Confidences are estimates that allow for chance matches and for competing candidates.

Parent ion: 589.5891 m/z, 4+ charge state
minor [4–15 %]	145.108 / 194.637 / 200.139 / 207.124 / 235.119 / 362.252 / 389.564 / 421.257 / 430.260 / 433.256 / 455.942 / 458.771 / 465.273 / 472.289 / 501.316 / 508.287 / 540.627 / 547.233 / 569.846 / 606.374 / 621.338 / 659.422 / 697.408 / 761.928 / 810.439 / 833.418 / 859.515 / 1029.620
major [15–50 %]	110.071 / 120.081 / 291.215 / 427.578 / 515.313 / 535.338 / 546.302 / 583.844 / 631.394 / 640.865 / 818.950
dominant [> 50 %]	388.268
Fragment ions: H immonium at 110.071 | F immonium at 120.081 | tag ion at 145.108 | y(2) 2+ at 194.637 | y(1) at 291.215 | y(2) at 388.268 | b(8) 3+ at 389.564 | b(5)-H2O 2+ at 421.257 | b(9) 3+ at 427.578 | b(5) 2+ at 430.260 | b(6) 2+ at 458.771 | b(10) 3+ at 465.273 | b(3) at 472.289 | internal IDK(itraq4) at 501.316 | b(11) 3+ at 508.287 | b(7) 2+ at 515.313 | y(3) at 535.338 | b(12) 3+ at 546.302 | b(8) 2+ at 583.844 | y(4) at 606.374 | b(9) 2+ at 640.865 | b(10) 2+ at 697.408 | b(11) 2+ at 761.928 | b(12)-NH3 2+ at 810.439 | b(12) 2+ at 818.950 | b(5) at 859.515 | b(7) at 1029.620
Proposed sequence: (itraq4)-VIDK(itraq4)DGIHNLENIAFPK(itraq4), 0.99
Elemental formula: C99[13C]9H175N26[15N]3O29; Cleavages seen: 13 of 16; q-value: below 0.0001; Taxon: Mus musculus

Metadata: Organism(s): Mus musculus. Experimental condition: material: sperm; itraq mix: Cmtm4 knockout and wild type. Enzyme: trypsin. Tandem mass spectra were obtained on Q Exactive.